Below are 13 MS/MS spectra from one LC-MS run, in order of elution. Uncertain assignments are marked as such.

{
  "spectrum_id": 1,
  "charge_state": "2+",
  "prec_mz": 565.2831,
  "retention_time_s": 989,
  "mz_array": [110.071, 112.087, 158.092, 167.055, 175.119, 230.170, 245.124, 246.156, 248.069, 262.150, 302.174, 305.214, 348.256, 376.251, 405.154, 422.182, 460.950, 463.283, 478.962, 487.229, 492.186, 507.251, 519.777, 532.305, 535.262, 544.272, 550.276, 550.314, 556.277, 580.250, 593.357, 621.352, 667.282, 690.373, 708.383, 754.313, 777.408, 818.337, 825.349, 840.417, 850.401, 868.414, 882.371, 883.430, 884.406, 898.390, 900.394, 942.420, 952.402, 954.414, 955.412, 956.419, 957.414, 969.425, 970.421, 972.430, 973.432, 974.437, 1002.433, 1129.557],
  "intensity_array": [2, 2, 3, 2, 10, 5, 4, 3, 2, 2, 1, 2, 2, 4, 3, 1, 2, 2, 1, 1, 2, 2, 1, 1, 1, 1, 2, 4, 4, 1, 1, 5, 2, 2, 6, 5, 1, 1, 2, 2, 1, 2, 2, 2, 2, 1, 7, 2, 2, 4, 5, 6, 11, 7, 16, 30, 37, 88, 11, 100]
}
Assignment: [+304.2071]-ASSASC[+57.0215]SR
Assignment confidence: confident, 99%
Peak labels:
precursor	1129.557
y1	175.119
b5	708.383
y7	754.313
b4	621.352
b1	376.251
precursor-H2O++	556.277
b3	550.314
y2-NH3	245.124
y1-NH3	158.092
y3-NH3	405.154
y2	262.150
b5-H2O	690.373
b6	868.414
y6	667.282
y4-NH3	492.186
whole tag	305.214
a6	840.417
b2	463.283
a1	348.256
immonium R-NH3	112.087
b6-H2O	850.401
b3-H2O	532.305
a4	593.357
y5	580.250
y3	422.182

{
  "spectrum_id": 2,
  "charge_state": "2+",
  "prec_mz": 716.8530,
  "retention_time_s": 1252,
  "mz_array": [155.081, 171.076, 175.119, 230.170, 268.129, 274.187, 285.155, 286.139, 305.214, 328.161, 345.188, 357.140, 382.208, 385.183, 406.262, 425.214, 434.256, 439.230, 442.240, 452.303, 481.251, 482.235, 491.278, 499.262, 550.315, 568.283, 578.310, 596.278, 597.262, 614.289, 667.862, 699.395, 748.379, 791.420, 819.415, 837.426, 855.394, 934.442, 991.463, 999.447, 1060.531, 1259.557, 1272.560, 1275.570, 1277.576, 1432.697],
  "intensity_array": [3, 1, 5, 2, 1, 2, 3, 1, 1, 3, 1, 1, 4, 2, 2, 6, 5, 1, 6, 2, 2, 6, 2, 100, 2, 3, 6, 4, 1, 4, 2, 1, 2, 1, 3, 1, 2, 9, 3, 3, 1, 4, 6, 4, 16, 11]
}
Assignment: [+304.2071]-EGSP[+15.9949]GADGPP[+15.9949]GR
Assignment confidence: leaning, 75%
Peak labels:
y5	499.262
precursor	1432.697
b7	934.442
b3	578.310
y5-NH3	482.235
y4-NH3	425.214
y4	442.240
y1	175.119
b1	434.256
y6	614.289
y6-H2O	596.278
y11	999.447
y3-NH3	328.161
b8	991.463
b6	819.415
internal-GP	155.081
y9	855.394
a3	550.315
b2	491.278
b5	748.379
a1	406.262
y3	345.188
y6-NH3	597.262
a6	791.420
internal-P[+15.9949]GAD	357.140
whole tag	305.214
internal-GPP[+15.9949]	268.129
internal-P[+15.9949]G	171.076

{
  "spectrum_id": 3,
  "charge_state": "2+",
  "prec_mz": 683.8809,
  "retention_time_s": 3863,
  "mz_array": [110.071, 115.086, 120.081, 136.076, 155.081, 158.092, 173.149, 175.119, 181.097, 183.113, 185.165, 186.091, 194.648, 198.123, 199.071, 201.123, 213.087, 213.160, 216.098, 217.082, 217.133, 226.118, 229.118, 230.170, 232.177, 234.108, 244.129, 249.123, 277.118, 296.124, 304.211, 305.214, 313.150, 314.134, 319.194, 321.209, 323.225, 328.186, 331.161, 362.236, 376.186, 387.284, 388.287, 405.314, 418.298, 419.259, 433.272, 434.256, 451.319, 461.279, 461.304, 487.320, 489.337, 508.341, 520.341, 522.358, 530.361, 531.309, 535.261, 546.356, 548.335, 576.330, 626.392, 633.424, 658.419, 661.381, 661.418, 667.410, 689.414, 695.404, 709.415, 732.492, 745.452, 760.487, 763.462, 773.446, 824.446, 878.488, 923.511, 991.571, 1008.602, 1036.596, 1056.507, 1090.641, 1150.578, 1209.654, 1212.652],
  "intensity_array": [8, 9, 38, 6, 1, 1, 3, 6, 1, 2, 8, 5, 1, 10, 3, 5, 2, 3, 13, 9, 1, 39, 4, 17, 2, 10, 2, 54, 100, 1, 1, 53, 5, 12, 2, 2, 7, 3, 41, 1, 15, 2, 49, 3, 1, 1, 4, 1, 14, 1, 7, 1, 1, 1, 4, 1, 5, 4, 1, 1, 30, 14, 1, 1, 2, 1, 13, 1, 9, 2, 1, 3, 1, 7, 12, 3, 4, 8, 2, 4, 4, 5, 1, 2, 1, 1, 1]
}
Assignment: FEVIDK[+304.2071]PQS
Assignment confidence: confident, 99%
Peak labels:
b2	277.118
a2	249.123
whole tag	305.214
y3	331.161
internal-PQ	226.118
immonium F	120.081
internal-DK[+304.2071]	548.335
b3	376.186
internal-IDK[+304.2071]	661.418
y2-H2O	216.098
y4	763.462
y3-NH3	314.134
internal-PQ-CO	198.123
y2	234.108
y2-NH3	217.082
y5	878.488
internal-VI-CO	185.165
internal-VIDK[+304.2071]	760.487
y3-H2O	313.150
b6	1036.596
internal-EV-CO	201.123
internal-K[+304.2071]P	530.361
internal-EV	229.118
internal-DK[+304.2071]-CO	520.341
y6	991.571
a6	1008.602
internal-VID	328.186
internal-VI	213.160
internal-DK[+304.2071]PQ	773.446
internal-K[+304.2071]PQ	658.419
y7	1090.641
y4-H2O	745.452

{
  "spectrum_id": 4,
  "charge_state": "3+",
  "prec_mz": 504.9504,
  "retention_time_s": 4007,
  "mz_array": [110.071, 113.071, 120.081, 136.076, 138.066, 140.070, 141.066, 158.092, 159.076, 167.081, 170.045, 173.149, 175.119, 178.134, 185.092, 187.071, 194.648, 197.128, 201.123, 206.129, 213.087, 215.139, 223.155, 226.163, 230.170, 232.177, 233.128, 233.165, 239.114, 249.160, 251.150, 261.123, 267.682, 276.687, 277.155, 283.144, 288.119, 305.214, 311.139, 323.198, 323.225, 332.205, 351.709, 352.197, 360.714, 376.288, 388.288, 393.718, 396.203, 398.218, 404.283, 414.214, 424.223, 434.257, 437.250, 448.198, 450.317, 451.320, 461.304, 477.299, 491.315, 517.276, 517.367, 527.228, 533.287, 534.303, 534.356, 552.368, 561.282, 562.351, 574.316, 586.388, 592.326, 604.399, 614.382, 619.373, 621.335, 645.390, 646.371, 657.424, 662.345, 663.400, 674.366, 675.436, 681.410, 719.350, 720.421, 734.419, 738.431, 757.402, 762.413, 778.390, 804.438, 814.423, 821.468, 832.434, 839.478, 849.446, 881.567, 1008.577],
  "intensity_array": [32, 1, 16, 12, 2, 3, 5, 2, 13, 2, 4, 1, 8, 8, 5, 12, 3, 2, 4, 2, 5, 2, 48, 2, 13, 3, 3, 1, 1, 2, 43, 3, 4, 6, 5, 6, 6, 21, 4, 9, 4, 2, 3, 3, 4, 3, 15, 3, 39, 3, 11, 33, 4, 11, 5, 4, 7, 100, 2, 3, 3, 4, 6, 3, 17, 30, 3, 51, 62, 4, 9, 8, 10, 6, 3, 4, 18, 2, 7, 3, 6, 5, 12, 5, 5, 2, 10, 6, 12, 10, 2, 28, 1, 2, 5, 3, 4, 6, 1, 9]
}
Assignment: HIYFITGETK[+304.2071]
Assignment confidence: confident, 99%
Peak labels:
y1	451.320
b4	561.282
y2	552.368
a2	223.155
b2	251.150
b3-H2O	396.203
b3	414.214
immonium H	110.071
whole tag	305.214
a4	533.287
immonium F	120.081
internal-TG	159.076
b5	674.366
y4	738.431
internal-GE	187.071
immonium Y	136.076
y4-H2O	720.421
b6-H2O	757.402
a5	646.371
y2++	276.687
internal-YF-CO	283.144
internal-TGE	288.119
internal-TG-H2O	141.066
internal-IY	277.155
y5-H2O	821.468
y3	681.410
y3-H2O	663.400
internal-YF	311.139
y2-H2O++	267.682
y5	839.478
y4-H2O++	360.714
internal-IYF	424.223
b7	832.434
y2-H2O	534.356
y1++	226.163
y3-H2O++	332.205
internal-IY-CO	249.160
b7-H2O	814.423
internal-IT	215.139
internal-IT-H2O	197.128
a7	804.438

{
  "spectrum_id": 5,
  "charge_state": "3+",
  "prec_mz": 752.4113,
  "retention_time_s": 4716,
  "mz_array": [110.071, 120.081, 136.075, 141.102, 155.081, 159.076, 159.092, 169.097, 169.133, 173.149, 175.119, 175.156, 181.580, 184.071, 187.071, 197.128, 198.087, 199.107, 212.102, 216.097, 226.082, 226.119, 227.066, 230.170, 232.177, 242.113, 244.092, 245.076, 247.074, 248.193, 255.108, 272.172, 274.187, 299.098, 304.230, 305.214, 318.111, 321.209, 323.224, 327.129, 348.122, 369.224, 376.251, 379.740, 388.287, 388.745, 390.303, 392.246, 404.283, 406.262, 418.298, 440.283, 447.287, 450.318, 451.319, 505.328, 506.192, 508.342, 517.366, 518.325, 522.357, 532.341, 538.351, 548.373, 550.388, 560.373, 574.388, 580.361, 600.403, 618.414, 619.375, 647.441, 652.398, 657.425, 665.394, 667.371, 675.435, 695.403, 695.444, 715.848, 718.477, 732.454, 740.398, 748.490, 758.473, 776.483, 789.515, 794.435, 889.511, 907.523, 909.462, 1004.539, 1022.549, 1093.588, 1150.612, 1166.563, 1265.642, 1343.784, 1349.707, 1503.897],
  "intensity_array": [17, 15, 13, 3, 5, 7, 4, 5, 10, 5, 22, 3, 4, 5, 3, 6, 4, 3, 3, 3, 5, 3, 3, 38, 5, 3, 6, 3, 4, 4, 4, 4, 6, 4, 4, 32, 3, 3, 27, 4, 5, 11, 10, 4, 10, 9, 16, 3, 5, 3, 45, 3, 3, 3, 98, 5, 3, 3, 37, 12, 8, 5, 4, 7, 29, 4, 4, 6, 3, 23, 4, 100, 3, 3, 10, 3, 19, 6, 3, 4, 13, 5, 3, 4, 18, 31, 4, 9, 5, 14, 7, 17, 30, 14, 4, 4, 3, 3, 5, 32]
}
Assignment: [+304.2071]-LVTGTMDAGN[+0.9840]GGSAAPVK[+304.2071]
Assignment confidence: fairly confident, 90%
Peak labels:
y3	647.441
y1	451.319
b1	418.298
b2	517.366
whole tag	305.214
b5	776.483
b7	1022.549
y2	550.388
b3	618.414
b4	675.435
b5-H2O	758.473
b7-H2O	1004.539
a1	390.303
b6	907.523
b8	1093.588
y4	718.477
internal-PV-CO	169.133
internal-TG	159.076
internal-DAG	244.092
internal-PV	197.128
internal-AP	169.097
internal-TMD	348.122
b6-H2O	889.511
internal-GSA-H2O	198.087
y5	789.515
a5	748.490
b9	1150.612
internal-MD	247.074
internal-AP-CO	141.102
internal-DA	187.071
internal-MDA	318.111
b4-H2O	657.425
b10	1265.642
b3-H2O	600.403
internal-GSA	216.097

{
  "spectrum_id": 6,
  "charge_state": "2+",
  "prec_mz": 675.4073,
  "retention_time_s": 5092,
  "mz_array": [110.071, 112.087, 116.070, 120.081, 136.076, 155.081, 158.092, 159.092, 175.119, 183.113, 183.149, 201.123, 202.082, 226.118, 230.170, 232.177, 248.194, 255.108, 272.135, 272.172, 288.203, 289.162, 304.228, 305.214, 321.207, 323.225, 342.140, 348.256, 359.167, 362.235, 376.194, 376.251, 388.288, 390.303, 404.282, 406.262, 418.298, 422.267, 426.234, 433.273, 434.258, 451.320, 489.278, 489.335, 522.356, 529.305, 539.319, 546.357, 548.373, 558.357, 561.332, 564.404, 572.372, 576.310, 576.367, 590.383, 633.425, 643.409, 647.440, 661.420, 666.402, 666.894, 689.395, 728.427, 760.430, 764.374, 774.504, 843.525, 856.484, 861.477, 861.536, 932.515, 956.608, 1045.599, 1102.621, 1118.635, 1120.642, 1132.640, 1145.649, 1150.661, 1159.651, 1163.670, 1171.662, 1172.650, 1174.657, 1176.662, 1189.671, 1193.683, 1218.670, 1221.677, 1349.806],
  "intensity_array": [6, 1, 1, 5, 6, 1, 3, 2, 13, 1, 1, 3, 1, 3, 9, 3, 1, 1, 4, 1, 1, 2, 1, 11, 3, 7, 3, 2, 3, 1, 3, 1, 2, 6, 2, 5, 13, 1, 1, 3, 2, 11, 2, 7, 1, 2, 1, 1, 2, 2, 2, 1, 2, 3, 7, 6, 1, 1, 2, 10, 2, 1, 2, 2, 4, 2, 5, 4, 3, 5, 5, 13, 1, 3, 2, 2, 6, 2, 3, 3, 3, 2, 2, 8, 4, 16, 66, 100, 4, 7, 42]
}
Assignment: VEK[+304.2071]VTISNR
Assignment confidence: leaning, 80%
Peak labels:
precursor	1349.806
y1	175.119
whole tag	305.214
b3	661.420
b5	861.536
b5-H2O	843.525
y2-NH3	272.135
y1-NH3	158.092
y3-NH3	359.167
a2	201.123
y3	376.194
y4	489.278
precursor-H2O++	666.402
y6	689.395
y2	289.162
b6-H2O	956.608
b3-H2O	643.409
immonium R-NH3	112.087
precursor-NH3++	666.894
b5-H2O++	422.267
a3	633.425

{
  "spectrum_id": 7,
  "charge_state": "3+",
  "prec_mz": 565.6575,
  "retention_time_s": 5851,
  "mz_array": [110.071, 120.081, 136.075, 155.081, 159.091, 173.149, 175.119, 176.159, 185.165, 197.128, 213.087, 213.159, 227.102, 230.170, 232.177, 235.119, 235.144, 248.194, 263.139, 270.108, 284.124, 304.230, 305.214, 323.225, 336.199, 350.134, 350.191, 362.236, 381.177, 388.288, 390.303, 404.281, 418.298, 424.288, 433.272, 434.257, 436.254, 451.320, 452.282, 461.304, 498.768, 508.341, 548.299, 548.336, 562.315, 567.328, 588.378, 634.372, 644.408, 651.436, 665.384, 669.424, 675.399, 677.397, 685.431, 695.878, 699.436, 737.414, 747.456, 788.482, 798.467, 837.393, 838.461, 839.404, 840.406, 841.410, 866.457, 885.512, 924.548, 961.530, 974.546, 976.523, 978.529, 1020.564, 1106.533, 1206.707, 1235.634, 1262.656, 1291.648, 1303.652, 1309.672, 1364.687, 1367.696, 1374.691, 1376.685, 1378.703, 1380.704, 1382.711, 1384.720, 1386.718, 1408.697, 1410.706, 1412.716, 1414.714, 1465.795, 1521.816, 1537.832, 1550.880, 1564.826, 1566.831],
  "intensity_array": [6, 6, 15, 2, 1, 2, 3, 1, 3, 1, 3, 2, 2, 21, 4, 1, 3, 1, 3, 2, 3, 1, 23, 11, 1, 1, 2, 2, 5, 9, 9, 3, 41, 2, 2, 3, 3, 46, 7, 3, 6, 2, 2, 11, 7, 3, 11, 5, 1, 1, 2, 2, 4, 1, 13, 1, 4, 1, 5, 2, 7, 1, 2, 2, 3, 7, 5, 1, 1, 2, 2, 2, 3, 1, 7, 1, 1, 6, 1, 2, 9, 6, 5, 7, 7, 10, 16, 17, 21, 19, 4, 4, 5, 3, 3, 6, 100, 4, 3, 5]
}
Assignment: [+304.2071]-GAEILADTFK[+304.2071] + a sodium ion in place of a proton (+21.982 Da) (site open)
Assignment confidence: tentative, 40%
Peak labels:
y1	451.320
whole tag	305.214
b3	562.315
immonium F	120.081
b4	675.399
y3	699.436
y7++	567.328
b5	788.482
b1	362.236
b2	433.272
y6	1020.564

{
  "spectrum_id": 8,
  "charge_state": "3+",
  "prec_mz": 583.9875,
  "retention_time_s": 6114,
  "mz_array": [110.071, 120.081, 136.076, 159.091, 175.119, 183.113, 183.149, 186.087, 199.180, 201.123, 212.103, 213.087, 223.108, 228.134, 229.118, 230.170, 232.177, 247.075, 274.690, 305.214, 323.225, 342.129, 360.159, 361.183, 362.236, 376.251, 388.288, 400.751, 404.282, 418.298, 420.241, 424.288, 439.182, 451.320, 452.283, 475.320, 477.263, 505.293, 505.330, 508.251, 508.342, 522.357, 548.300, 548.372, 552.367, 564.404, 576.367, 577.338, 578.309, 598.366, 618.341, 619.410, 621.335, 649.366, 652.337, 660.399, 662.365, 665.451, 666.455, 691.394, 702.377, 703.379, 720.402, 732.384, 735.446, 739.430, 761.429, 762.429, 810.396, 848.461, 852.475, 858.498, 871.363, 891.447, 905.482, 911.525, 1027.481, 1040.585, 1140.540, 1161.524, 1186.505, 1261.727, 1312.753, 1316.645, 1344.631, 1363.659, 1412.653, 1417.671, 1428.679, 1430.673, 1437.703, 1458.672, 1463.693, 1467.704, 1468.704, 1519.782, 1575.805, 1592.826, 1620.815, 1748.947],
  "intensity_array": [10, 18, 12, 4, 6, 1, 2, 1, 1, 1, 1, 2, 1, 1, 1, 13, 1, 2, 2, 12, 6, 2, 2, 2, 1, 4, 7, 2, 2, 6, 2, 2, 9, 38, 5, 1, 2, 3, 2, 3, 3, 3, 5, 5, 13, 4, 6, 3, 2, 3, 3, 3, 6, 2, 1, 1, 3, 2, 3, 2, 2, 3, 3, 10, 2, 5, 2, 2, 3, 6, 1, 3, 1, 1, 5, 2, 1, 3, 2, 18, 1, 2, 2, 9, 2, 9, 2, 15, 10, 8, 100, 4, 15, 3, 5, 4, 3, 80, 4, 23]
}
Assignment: [+304.2071]-PSENLGQVLFGER
Assignment confidence: fairly confident, 90%
Peak labels:
immonium F	120.081
whole tag	305.214
b4	732.384
y1	175.119
y7	848.461
y5	621.335
y8	905.482
y6-NH3	703.379
y4	508.251
y6	720.402
b3	618.341
precursor-NH3+++	578.309
y3	361.183

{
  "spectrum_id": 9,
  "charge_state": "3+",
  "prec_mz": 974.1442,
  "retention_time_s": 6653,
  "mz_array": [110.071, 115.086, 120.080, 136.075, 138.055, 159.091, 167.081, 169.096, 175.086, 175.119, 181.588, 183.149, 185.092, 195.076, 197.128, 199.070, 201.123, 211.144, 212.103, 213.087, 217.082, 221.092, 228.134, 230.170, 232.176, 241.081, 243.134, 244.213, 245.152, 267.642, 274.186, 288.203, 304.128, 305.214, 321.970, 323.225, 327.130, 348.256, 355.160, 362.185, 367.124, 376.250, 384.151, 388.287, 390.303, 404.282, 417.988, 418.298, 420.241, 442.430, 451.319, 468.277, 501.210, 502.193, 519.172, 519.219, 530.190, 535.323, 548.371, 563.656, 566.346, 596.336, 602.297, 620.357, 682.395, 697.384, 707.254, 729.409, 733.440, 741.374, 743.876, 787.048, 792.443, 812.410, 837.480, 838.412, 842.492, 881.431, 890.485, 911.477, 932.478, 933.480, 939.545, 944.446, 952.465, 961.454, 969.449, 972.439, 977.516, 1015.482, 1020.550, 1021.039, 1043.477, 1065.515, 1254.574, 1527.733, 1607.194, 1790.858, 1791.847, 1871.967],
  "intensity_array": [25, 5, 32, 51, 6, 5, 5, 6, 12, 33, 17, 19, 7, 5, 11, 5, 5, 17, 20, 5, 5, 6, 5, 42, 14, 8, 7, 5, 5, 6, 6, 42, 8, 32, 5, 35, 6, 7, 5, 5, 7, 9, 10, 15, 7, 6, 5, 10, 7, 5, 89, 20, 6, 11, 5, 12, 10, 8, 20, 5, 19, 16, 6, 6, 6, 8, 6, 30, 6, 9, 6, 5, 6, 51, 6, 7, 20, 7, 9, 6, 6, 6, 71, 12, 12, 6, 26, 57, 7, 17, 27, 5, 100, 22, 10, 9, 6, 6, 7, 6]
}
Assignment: [+304.2071]-YQTDC[+57.0215]APNN[+0.9840]GYFMIPLYDK[+304.2071] with an M+1 precursor
Assignment confidence: fairly confident, 85%
Peak labels:
b6	1043.477
y1	451.319
y5	939.545
b5	972.439
b4	812.410
immonium Y	136.075
whole tag	305.214
immonium F	120.080
y3	729.409
b1	468.277
y4	842.492
y2	566.346
a6	1015.482
b2	596.336
a5	944.446
internal-PNN[+0.9840]G	384.151
b8	1254.574
b3	697.384
internal-PNN[+0.9840]	327.130

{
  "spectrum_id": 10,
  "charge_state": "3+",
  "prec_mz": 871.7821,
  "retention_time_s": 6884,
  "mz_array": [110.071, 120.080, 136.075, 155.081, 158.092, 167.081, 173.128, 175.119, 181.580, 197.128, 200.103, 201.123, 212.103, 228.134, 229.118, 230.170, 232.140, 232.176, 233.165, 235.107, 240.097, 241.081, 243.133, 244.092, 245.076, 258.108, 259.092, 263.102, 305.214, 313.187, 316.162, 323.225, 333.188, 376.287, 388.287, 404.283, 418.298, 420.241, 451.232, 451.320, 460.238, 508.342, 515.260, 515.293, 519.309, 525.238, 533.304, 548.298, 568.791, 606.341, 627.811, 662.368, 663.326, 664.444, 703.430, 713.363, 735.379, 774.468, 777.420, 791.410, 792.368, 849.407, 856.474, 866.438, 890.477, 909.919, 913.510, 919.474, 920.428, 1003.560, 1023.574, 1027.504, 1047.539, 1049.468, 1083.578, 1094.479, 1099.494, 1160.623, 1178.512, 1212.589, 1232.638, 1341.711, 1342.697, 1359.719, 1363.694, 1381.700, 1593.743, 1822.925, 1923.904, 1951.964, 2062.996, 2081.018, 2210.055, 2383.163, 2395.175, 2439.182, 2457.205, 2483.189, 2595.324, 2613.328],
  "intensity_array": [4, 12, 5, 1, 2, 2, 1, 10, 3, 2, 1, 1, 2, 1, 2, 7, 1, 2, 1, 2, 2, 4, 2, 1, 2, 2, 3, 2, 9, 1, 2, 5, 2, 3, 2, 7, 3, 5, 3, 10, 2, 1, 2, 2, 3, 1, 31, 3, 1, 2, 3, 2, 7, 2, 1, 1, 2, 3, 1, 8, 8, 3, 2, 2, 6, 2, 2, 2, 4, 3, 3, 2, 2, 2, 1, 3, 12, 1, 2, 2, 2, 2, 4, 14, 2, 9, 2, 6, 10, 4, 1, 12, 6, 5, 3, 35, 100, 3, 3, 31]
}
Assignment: [+304.2071]-VEEEVINDQALQALSDSLGTR plus a sodium ion in place of a proton (+21.982 Da), site not determined
Assignment confidence: fairly confident, 90%
Peak labels:
precursor	2613.328
y5	533.304
y13	1359.719
b16	2081.018
y1	175.119
whole tag	305.214
b4	791.410
b1	404.283
b5	890.477
y17	1822.925
y20	2210.055
y18	1951.964
y13-NH3	1342.697
b6	1003.560
a1	376.287
y1-NH3	158.092
y9	919.474
b3	662.368
y15-NH3	1593.743
y3-NH3	316.162
y5-H2O	515.293
y13-H2O	1341.711
y10	1047.539
y3	333.188
y11	1160.623
internal-QAL	313.187

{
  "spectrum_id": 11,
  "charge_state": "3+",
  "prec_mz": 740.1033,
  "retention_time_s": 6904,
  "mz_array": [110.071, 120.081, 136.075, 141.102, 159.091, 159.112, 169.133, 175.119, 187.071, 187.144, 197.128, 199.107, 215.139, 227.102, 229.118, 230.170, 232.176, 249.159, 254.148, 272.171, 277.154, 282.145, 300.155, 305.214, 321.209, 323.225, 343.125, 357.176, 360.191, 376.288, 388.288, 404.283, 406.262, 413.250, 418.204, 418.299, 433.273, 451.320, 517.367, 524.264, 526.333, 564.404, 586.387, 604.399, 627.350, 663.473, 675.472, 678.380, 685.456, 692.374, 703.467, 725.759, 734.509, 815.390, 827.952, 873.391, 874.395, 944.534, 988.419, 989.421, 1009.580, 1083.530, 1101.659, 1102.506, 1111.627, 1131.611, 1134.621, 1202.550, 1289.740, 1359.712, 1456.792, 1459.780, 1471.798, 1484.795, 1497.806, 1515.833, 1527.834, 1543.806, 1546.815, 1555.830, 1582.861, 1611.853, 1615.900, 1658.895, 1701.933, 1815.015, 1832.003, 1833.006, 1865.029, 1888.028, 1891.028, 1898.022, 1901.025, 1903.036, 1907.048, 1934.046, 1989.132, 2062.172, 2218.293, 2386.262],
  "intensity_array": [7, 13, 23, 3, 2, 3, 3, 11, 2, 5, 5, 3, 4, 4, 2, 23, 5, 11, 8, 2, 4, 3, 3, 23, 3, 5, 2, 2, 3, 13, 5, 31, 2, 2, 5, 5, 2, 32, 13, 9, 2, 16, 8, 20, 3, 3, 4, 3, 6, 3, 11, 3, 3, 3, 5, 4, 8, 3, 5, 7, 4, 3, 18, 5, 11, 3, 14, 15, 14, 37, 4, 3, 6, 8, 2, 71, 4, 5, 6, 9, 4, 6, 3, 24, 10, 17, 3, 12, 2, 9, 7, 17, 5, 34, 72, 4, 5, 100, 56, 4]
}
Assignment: unidentified

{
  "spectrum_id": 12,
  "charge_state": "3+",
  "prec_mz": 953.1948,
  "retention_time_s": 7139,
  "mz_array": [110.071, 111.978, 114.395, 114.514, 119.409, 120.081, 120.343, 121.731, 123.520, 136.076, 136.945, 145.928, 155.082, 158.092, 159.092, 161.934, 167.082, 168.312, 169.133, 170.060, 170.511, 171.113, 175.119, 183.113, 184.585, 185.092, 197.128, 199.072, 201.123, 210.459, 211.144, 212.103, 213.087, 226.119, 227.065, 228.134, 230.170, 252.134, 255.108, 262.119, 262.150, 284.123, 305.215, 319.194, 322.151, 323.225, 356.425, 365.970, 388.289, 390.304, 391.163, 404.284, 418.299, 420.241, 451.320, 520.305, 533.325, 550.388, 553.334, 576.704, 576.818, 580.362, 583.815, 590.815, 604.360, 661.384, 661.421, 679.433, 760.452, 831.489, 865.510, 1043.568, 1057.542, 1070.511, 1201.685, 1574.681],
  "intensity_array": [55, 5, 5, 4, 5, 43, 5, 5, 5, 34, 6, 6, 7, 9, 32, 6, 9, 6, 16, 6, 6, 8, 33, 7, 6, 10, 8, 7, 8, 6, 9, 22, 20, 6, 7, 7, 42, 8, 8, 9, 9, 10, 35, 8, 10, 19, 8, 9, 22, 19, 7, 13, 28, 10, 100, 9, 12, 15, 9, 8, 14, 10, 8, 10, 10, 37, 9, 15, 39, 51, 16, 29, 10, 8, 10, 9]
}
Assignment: [+304.2071]-IDGAVAPDHWLDPSIVWEVK[+304.2071] with an M+2 precursor
Assignment confidence: confident, 99%
Peak labels:
y1	451.320
immonium H	110.071
b6	831.489
b5	760.452
b4	661.384
whole tag	305.215
immonium W	159.092
b8	1043.568
b1	418.299
internal-PD	213.087
a1	390.304
y4	865.510
y2	550.388
y3	679.433
b2	533.325
b9++	590.815
internal-APD	284.123
internal-PS	185.092
internal-PS-H2O	167.082
y3-H2O	661.421
internal-AV	171.113
internal-SI	201.123
internal-SI-H2O	183.113
internal-GAV	228.134

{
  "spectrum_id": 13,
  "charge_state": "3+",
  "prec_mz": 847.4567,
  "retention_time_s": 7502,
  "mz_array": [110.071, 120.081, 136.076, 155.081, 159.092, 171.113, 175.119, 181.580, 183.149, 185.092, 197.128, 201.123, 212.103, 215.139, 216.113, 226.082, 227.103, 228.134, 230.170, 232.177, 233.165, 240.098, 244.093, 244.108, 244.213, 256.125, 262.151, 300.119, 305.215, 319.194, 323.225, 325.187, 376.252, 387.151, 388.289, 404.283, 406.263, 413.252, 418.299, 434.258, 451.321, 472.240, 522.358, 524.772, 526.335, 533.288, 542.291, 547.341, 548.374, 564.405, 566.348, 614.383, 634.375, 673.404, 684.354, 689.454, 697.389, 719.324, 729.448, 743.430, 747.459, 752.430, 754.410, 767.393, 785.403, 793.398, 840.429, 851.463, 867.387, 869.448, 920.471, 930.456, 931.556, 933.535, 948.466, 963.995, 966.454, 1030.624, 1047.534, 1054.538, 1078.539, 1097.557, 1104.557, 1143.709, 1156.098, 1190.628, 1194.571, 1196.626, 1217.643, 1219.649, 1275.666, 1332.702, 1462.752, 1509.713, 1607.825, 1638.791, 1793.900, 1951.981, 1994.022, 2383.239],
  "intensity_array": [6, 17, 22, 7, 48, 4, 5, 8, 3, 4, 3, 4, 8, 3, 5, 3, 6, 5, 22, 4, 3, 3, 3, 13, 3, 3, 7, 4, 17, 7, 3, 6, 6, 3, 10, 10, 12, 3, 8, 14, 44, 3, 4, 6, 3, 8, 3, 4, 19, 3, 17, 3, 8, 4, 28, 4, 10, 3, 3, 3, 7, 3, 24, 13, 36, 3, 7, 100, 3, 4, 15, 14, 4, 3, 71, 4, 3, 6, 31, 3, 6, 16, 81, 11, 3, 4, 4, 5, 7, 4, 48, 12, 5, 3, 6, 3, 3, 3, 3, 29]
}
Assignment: [+304.2071]-EISLWFQPEELVEYK[+304.2071], carrying a sodium ion in place of a proton (+21.982 Da) at an undetermined site
Assignment confidence: leaning, 75%
Peak labels:
immonium W	159.092
y1	451.321
immonium Y	136.076
whole tag	305.215
immonium F	120.081
b1	434.258
y8	1332.702
a1	406.263
b3	634.375
y7-H2O	1217.643
b4	747.459
y10	1607.825
b2	547.341
y2	614.383
y11	1793.900
b4-H2O	729.448
y3	743.430
b5	933.535
y13	1994.022

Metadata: Species of origin: Mus musculus. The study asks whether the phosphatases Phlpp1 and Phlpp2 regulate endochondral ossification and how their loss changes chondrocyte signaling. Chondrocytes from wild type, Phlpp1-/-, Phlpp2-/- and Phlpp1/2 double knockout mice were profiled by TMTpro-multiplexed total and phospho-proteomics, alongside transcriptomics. Experimental condition: material: chondrocytes; extract: total protein (unenriched); fraction: 06. Digestion was done with trypsin. These spectra were measured on Orbitrap Fusion Lumos.